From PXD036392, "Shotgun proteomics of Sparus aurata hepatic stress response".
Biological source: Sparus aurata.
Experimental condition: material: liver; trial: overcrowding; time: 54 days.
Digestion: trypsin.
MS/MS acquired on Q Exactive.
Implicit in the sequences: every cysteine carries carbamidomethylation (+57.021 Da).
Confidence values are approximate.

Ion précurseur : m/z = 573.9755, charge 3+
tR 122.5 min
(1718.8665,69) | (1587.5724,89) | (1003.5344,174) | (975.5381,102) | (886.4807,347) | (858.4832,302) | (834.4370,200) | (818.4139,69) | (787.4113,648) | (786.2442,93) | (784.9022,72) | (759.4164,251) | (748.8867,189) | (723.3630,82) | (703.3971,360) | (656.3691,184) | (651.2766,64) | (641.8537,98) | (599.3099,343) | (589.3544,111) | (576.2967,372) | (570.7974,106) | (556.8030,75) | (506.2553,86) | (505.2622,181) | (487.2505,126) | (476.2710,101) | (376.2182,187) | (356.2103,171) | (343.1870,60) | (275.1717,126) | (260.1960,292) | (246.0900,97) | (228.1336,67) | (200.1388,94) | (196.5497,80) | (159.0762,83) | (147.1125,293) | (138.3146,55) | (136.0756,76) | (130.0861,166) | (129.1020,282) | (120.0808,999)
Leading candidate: IDRLTGMVMNLTDLK - high, 99%
Mods: none
Explained intensity: 44%
Precursor neutral mass: 1718.905 Da
Labelled peaks:
y1-H2O 129.10
y1-NH3 130.09
y1 147.11
y2 260.20
y4 476.27
y5 589.35
b6 656.37
y6 703.40
a7 759.42
b7 787.41
y7 834.44
a8 858.48
b8 886.48